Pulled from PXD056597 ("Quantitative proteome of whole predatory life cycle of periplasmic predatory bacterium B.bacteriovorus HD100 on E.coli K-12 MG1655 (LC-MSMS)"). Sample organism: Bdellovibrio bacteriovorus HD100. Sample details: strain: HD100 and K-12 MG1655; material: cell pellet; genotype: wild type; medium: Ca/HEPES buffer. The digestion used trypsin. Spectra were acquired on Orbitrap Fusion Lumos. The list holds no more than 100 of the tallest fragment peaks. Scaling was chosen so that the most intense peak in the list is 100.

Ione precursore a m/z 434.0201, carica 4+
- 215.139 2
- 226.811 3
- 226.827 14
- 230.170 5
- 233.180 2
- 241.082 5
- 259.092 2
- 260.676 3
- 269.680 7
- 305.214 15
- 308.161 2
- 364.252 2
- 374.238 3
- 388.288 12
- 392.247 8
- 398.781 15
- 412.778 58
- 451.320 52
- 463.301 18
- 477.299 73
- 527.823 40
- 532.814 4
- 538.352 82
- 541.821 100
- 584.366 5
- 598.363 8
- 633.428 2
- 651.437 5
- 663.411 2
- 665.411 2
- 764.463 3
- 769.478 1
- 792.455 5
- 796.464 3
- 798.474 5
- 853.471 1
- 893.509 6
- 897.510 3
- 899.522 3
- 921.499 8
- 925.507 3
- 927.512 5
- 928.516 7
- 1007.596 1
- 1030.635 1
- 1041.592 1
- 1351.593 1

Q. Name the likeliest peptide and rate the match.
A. [TMTpro]-SK[TMTpro]EELSK[TMTpro]
Certainty: very likely

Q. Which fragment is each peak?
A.
451.320  y1 +K[TMTpro]
538.352  y2 +S
269.680  y2^2
651.437  y3 +L
392.247  b1 +[TMTpro]-S
412.778  b2^2 +K[TMTpro]
477.299  b3^2 +E
541.821  b4^2 +E
598.363  b5^2 +L
260.676  y2-H2O^2
633.428  y3-H2O
532.814  b4-H2O^2
364.252  a1
241.082  int. EE-H2O
259.092  int. EE
305.214  whole tag